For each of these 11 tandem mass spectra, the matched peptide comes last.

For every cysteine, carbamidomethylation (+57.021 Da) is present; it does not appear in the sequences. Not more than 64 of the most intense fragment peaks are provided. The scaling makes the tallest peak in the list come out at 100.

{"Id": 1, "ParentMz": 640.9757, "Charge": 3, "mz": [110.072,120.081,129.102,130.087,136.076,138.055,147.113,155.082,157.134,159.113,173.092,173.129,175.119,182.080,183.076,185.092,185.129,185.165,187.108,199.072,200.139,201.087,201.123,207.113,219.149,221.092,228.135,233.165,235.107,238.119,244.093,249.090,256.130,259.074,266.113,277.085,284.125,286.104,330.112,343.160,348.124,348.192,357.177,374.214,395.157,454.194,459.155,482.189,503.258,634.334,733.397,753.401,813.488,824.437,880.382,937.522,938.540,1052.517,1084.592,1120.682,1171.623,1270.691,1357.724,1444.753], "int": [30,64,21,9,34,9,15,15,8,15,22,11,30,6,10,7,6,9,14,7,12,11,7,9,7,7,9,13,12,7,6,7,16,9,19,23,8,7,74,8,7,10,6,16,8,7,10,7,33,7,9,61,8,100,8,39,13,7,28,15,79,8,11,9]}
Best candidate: EAM(+15.99)ESSVSFLALHEQAR
Match probability: 99%
Fragment ions: y1 = 175.12, y3 = 374.21, y4 = 503.26, y6 = 753.40, y7 = 824.44, y8 = 937.52, y9 = 1084.59, y10 = 1171.62, y11 = 1270.69, y12 = 1357.72, y13 = 1444.75, b2 = 201.09, b3 = 348.12, b2-H2O = 183.08, b3-CH4SO = 284.13, b3-H2O = 330.11, b4-H2O = 459.16, a2 = 173.09, internal LA-CO = 157.13, internal SV-CO = 159.11, internal LA = 185.13, internal SV = 187.11, internal SF-CO = 207.11, internal SF = 235.11, internal M(+15.99)E-CO = 249.09, internal M(+15.99)E-H2O = 259.07, internal M(+15.99)E = 277.09, internal SFL = 348.19, imm H = 110.07, imm F = 120.08

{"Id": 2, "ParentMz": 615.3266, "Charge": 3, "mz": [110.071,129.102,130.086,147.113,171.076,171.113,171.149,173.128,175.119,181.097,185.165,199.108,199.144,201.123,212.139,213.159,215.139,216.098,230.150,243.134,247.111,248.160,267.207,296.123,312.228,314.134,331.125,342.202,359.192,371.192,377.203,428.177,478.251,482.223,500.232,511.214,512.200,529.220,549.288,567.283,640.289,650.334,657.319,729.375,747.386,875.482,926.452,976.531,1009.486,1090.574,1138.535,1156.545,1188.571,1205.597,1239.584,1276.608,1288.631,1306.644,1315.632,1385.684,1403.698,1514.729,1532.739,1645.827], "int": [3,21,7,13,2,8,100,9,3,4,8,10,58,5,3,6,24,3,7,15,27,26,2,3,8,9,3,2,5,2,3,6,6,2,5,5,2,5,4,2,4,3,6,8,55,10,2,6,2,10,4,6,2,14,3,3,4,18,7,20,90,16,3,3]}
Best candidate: VVLEPTDNTKPTATETK
Match probability: 99%
Fragment ions: y1 = 147.11, y2 = 248.16, y3 = 377.20, y4 = 478.25, y5 = 549.29, y6 = 650.33, y7 = 747.39, y8 = 875.48, y9 = 976.53, y10 = 1090.57, y11 = 1205.60, y12 = 1306.64, y13 = 1403.70, y14 = 1532.74, y15 = 1645.83, b2 = 199.14, b3 = 312.23, y1-H2O = 129.10, y1-NH3 = 130.09, y2-H2O = 230.15, y3-H2O = 359.19, y7-H2O = 729.38, y11-NH3 = 1188.57, y12-H2O = 1288.63, y13-H2O = 1385.68, y14-H2O = 1514.73, a2 = 171.15, internal PT-CO = 171.11, internal PT-H2O = 181.10, internal VL-CO = 185.17, internal PT = 199.11, internal VL = 213.16, internal LE-CO = 215.14, internal NT = 216.10, internal LE = 243.13, internal PTD-H2O = 296.12, internal PTD = 314.13, internal TDN = 331.13, internal VLE = 342.20, internal PTAT = 371.19, internal PTDN = 428.18, internal PTATE = 500.23, internal PTDNTK = 657.32

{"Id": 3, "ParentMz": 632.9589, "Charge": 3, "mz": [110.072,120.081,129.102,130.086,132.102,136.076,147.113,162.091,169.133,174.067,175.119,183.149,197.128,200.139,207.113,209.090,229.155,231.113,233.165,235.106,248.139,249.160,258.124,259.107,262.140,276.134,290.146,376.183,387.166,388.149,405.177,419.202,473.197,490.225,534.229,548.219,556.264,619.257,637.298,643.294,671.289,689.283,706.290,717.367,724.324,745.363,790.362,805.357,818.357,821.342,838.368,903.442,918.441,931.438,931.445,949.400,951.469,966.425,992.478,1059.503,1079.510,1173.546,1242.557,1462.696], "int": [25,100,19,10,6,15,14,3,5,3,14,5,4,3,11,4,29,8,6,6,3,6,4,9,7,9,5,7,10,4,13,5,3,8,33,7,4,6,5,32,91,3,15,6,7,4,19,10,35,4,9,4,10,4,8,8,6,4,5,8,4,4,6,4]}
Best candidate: DRFDHFLQNSFNNDK
Match probability: 99%
Fragment ions: y1 = 147.11, y2 = 262.14, y3 = 376.18, y4 = 490.23, y5 = 637.30, y6 = 724.32, y7 = 838.37, y8 = 966.43, y9 = 1079.51, b3 = 419.20, b4 = 534.23, b5 = 671.29, b6 = 818.36, b7 = 931.45, b8 = 1059.50, b9 = 1173.55, y1-H2O = 129.10, y1-NH3 = 130.09, y4-NH3 = 473.20, y7-NH3 = 821.34, y8-NH3 = 949.40, b4-NH3 2+ = 259.11, b10-H2O = 1242.56, a5 = 643.29, a6 = 790.36, a7 = 903.44, internal SF-CO = 207.11, internal SF = 235.11, internal RFDH = 556.26, imm H = 110.07, imm F = 120.08

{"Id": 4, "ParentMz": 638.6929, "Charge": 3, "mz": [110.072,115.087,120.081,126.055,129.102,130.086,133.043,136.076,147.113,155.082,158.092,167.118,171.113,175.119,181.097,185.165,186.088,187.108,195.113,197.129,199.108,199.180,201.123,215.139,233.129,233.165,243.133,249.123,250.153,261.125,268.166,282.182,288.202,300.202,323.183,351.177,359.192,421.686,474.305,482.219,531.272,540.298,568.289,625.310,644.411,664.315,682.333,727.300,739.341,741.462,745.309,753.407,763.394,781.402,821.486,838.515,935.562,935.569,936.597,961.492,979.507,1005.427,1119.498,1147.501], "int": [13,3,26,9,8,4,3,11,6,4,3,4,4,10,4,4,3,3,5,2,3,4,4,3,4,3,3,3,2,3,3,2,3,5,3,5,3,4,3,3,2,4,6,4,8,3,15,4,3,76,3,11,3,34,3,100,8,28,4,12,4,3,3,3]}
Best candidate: VSLMHGGVPTPPPGIVSIR
Match probability: 99%
Fragment ions: y1 = 175.12, y2 = 288.20, y4 = 474.31, y6 = 644.41, y7 = 741.46, y8 = 838.52, y9 = 935.57, b2 = 187.11, b5 = 568.29, b6 = 625.31, b7 = 682.33, b8 = 781.40, b10 = 979.51, y1-NH3 = 158.09, y8-NH3 = 821.49, b3-H2O = 282.18, b7-H2O = 664.32, b8-H2O = 763.39, b10-H2O = 961.49, a5 = 540.30, a8 = 753.41, internal PG = 155.08, internal PP-CO = 167.12, internal GI = 171.11, internal PT-H2O = 181.10, internal PP = 195.11, internal VP = 197.13, internal PT = 199.11, internal SL = 201.12, internal PGI = 268.17, internal HGGV = 351.18, imm H = 110.07

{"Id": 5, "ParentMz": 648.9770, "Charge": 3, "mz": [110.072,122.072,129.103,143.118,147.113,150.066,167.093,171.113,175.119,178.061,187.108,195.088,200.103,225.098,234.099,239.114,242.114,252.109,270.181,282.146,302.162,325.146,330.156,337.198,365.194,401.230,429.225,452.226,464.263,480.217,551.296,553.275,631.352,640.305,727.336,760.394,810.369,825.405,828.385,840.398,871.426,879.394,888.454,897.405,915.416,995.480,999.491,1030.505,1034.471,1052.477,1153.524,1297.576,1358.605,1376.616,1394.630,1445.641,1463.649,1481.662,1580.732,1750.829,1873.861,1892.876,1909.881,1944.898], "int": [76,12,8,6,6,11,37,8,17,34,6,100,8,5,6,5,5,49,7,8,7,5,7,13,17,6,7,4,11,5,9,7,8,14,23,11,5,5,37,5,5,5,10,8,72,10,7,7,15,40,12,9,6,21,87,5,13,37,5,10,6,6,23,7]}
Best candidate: GHGLVSPGSTHSTSSGFSSR
Match probability: 99%
Fragment ions: y1 = 175.12, y5 = 553.28, y6 = 640.31, y7 = 727.34, y8 = 828.39, y9 = 915.42, y10 = 1052.48, y11 = 1153.52, y13 = 1297.58, y14 = 1394.63, y15 = 1481.66, y16 = 1580.73, y18 = 1750.83, b2 = 195.09, b3 = 252.11, b4 = 365.19, b5 = 464.26, b6 = 551.30, b11 = 1030.51, y8-H2O = 810.37, y9-H2O = 897.41, y10-H2O = 1034.47, y14-H2O = 1376.62, y15-H2O = 1463.65, b3-H2O = 234.10, a2 = 167.09, a4 = 337.20, internal GL-CO = 143.12, internal GL = 171.11, internal VS = 187.11, internal HS = 225.10, internal TH = 239.11, internal SPG = 242.11, internal GLV = 270.18, internal PGSTH = 480.22, imm H = 110.07

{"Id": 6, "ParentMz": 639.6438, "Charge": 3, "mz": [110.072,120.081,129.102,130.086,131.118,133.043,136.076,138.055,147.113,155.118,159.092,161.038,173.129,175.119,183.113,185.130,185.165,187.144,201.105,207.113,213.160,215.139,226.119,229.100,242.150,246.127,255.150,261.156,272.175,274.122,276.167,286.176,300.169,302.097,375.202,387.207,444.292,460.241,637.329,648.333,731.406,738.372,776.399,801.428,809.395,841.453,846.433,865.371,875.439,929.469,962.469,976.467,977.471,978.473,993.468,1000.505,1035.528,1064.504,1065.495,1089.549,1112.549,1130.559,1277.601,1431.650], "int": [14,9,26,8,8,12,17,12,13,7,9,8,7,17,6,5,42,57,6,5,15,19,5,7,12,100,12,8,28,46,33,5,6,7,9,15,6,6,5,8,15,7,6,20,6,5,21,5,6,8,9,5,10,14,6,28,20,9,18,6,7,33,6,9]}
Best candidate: CILVGEDPASHTYVNNK
Match probability: 99%
Fragment ions: y1 = 147.11, y2 = 261.16, y3 = 375.20, y5 = 637.33, y6 = 738.37, y7 = 875.44, y8 = 962.47, y10 = 1130.56, y13 = 1431.65, b2 = 274.12, b3 = 387.21, y1-H2O = 129.10, y1-NH3 = 130.09, y10-H2O = 1112.55, a1 = 133.04, a2 = 246.13, internal GED = 302.10, imm H = 110.07, imm Y = 136.08

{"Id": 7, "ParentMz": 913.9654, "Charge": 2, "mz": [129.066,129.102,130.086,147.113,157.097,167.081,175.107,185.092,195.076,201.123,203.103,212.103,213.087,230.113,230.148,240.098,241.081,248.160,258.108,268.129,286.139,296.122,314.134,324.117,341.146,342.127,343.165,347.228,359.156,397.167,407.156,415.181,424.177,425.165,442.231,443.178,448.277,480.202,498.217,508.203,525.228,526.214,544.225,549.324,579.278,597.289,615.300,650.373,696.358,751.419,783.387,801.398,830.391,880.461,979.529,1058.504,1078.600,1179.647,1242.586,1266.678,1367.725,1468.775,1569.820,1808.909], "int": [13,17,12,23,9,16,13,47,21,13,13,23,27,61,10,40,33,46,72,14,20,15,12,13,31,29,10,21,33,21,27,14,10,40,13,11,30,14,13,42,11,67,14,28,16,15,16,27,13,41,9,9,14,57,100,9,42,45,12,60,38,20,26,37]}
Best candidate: QETTTSTVVETTTTVTK
Match probability: 99%
Fragment ions: y1 = 147.11, y2 = 248.16, y3 = 347.23, y4 = 448.28, y5 = 549.32, y6 = 650.37, y7 = 751.42, y8 = 880.46, y9 = 979.53, y10 = 1078.60, y11 = 1179.65, y12 = 1266.68, y13 = 1367.73, y14 = 1468.78, y15 = 1569.82, b2 = 258.11, b3 = 359.16, y1-H2O = 129.10, y1-NH3 = 130.09, y2-H2O = 230.15, b2-H2O = 240.10, b2-NH3 = 241.08, b3-H2O = 341.15, b3-NH3 = 342.13, b4-NH3 = 443.18, b5-NH3 = 544.23, b8-H2O = 830.39, b10-H2O = 1058.50, a2 = 230.11, internal TT-CO = 175.11, internal TT-H2O = 185.09, internal TV = 201.12, internal TT = 203.10

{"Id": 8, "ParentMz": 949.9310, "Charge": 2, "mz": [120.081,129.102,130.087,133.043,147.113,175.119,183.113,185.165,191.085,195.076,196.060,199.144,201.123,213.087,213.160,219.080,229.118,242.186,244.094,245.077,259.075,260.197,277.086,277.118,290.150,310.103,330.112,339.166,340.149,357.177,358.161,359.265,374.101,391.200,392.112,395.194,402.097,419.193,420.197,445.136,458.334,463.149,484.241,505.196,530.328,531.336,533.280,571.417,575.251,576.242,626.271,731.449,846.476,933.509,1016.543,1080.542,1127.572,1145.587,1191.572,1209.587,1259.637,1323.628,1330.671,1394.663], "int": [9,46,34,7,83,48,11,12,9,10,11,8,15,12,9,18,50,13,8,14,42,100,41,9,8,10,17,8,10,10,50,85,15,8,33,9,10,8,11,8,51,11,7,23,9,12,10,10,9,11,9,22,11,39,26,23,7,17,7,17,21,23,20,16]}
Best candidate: LDEM(+15.99)ANEM(+15.99)SDCIVVLK
Match probability: 99%
Fragment ions: y1 = 147.11, y2 = 260.20, y3 = 359.27, y4 = 458.33, y5 = 571.42, y6 = 731.45, y7 = 846.48, y8 = 933.51, y9 = 1080.54, y10 = 1209.59, y11 = 1323.63, y12 = 1394.66, b2 = 229.12, b3 = 358.16, b4 = 505.20, y1-H2O = 129.10, y1-NH3 = 130.09, y2-H2O = 242.19, y9-CH4SO = 1016.54, y10-CH4SO = 1145.59, y10-H2O = 1191.57, y11-CH4SO = 1259.64, y12-CH4SO = 1330.67, b3-H2O = 340.15, a2 = 201.12, internal IV-CO = 185.17, internal M(+15.99)A-CO = 191.09, internal VV = 199.14, internal IV = 213.16, internal M(+15.99)A = 219.08, internal NE = 244.09, internal DE = 245.08, internal EM(+15.99)-H2O = 259.08, internal EM(+15.99) = 277.09, internal DEM(+15.99)-H2O = 374.10, internal DEM(+15.99) = 392.11, internal DEM(+15.99)A = 463.15, imm C(cam) = 133.04

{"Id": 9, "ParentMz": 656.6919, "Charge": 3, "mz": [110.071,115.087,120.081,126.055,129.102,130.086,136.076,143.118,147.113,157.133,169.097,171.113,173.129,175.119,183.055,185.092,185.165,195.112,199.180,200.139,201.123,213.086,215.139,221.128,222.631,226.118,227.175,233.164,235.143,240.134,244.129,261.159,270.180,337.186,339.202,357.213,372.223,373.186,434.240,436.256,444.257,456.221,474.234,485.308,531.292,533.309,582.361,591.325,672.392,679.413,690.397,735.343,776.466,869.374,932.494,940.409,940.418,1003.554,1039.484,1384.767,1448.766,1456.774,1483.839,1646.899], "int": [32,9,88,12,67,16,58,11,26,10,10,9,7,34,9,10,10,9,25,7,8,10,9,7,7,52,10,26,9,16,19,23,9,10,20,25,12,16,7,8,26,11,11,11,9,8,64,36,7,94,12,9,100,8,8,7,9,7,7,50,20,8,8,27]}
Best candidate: DKLPQFTFNTPPPPAAVK
Match probability: 90%
Fragment ions: y1 = 147.11, y5 = 485.31, y6 = 582.36, y7 = 679.41, y8 = 776.47, b2 = 244.13, b3 = 357.21, y1-H2O = 129.10, y1-NH3 = 130.09, b2-H2O = 226.12, b3-H2O = 339.20, b4-H2O = 436.26, internal PAA = 240.13, internal PPAA = 337.19, internal PQF = 373.19, internal PPPAA = 434.24, internal PQFT = 474.23, internal PPPPAA = 531.29, internal PPPAAV = 533.31, internal PQFTFN = 735.34, imm F = 120.08

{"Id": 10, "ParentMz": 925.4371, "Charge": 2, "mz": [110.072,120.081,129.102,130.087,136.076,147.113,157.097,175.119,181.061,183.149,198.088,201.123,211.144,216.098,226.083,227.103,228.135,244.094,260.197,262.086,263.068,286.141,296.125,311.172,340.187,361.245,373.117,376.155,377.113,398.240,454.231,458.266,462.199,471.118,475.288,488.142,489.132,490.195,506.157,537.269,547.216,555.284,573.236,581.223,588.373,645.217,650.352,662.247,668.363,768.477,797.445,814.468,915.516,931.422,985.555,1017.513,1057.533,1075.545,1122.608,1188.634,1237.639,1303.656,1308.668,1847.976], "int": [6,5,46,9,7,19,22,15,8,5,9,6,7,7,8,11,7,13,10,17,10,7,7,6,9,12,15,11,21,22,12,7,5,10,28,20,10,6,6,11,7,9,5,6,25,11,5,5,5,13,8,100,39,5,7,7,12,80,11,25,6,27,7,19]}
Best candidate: GVENM(+15.99)DICTPELNTLK
Match probability: 99%
Fragment ions: y1 = 147.11, y2 = 260.20, y3 = 361.25, y4 = 475.29, y5 = 588.37, y7 = 814.47, y8 = 915.52, y8 2+ = 458.27, y9 = 1075.55, y10 = 1188.63, y11 = 1303.66, b2 = 157.10, b3 = 286.14, b5 = 547.22, b6 = 662.25, y1-NH3 = 130.09, y7-NH3 = 797.45, y9-H2O = 1057.53, b6-NH3 = 645.22, a2 = 129.10, internal NT-H2O = 198.09, internal NT = 216.10, internal EN-H2O = 226.08, internal PE = 227.10, internal LN = 228.14, internal EN = 244.09, internal NM(+15.99) = 262.09, internal M(+15.99)D = 263.07, internal PEL = 340.19, internal M(+15.99)DI = 376.16, internal NM(+15.99)D = 377.11, internal PELN = 454.23, internal VENM(+15.99) = 490.20, internal ENM(+15.99)D = 506.16, internal PELNTL = 668.36

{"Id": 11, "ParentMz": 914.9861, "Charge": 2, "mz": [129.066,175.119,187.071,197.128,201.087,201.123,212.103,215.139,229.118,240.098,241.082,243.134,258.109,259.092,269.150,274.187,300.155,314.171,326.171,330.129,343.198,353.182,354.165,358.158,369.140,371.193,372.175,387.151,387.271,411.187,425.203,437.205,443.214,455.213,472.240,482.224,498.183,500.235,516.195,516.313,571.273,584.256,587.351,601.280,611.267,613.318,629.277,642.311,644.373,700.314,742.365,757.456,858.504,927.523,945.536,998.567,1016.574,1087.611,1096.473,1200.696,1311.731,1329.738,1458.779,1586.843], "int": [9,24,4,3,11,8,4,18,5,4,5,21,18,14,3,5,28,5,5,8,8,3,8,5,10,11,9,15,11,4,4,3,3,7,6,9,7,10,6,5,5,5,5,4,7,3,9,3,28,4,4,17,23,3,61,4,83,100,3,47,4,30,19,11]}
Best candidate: LEGAEELAASTLGAELVR
Match probability: 99%
Fragment ions: y1 = 175.12, y2 = 274.19, y3 = 387.27, y4 = 516.31, y5 = 587.35, y6 = 644.37, y7 = 757.46, y8 = 858.50, y9 = 945.54, y10 = 1016.57, y11 = 1087.61, y12 = 1200.70, y13 = 1329.74, y14 = 1458.78, y16 = 1586.84, b2 = 243.13, b3 = 300.16, b4 = 371.19, b5 = 500.24, b6 = 629.28, b7 = 742.37, y9-H2O = 927.52, y10-H2O = 998.57, y13-H2O = 1311.73, b4-H2O = 353.18, b5-H2O = 482.22, b6-H2O = 611.27, a2 = 215.14, a4 = 343.20, a5 = 472.24, a6 = 601.28, internal GA = 129.07, internal EG = 187.07, internal AE = 201.09, internal EGA-H2O = 240.10, internal EE-H2O = 241.08, internal EGA = 258.11, internal EE = 259.09, internal ELA = 314.17, internal AEE = 330.13, internal EEL-H2O = 354.17, internal EEL = 372.18, internal EGAE = 387.15, internal AEEL = 443.21

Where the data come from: The study's record names Spodoptera frugiperda and Trichoplusia ni. Proteins were cut into peptides with trypsin. Processing: isotope clusters collapsed and converted to charge 1; other peaks left as measured.